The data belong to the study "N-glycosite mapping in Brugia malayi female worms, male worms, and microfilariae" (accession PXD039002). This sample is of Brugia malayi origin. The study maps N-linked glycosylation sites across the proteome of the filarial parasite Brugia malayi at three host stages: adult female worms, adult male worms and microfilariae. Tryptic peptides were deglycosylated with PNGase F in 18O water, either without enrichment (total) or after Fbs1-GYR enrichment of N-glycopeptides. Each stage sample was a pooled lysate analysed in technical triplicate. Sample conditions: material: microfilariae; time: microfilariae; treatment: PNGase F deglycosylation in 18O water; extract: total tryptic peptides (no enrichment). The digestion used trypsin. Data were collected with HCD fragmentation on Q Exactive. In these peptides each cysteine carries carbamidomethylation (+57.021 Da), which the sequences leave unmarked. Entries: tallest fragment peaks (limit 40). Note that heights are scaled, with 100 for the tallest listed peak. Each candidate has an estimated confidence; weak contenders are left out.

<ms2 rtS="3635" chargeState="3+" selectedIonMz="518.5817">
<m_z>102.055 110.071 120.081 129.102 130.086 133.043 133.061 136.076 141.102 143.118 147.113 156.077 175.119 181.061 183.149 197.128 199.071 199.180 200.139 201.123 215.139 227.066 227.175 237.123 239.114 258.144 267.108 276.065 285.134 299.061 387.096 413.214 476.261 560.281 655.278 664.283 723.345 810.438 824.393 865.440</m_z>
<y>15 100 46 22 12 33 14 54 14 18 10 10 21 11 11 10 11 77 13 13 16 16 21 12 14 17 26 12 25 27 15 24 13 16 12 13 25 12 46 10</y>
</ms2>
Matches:
1. LLEDCVTYFHEK (0.99)
Mods: only the fixed ones | Formula: C70H104N16O22S | Calculated monoisotopic mass: 1552.7232 Da | Mass error: +0.1 ppm | Share of listed intensity explained: 71% | Backbone bonds with an ion: 6 of 11 | Protein match: Bm12994 (Bm12994, A0A0I9NC26) | Location: 702-713 | Taxon: Brugia malayi | Precursor neutral mass: 1552.723 Da | Order taken from the database: E3-V6, H10-E11
Peaks accounted for:
* 147.11 = y1 +K
* 413.21 = y3 +HE
* 560.28 = y4 +F
* 723.35 = y5 +Y
* 824.39 = y6 +T
* 664.28 = y10^2
* 227.18 = b2 +LL
* 129.10 = y1-H2O
* 130.09 = y1-NH3
* 258.14 = y2-H2O
* 655.28 = y10-H2O^2
* 199.18 = a2
* 201.12 = internal-VT
* 239.11 = internal-HE-CO
* 267.11 = internal-HE
* 276.07 = internal-DC
* 285.13 = internal-FH
* 102.06 = E immonium
* 110.07 = H immonium
* 120.08 = F immonium
* 133.04 = C(cam) immonium
* 136.08 = Y immonium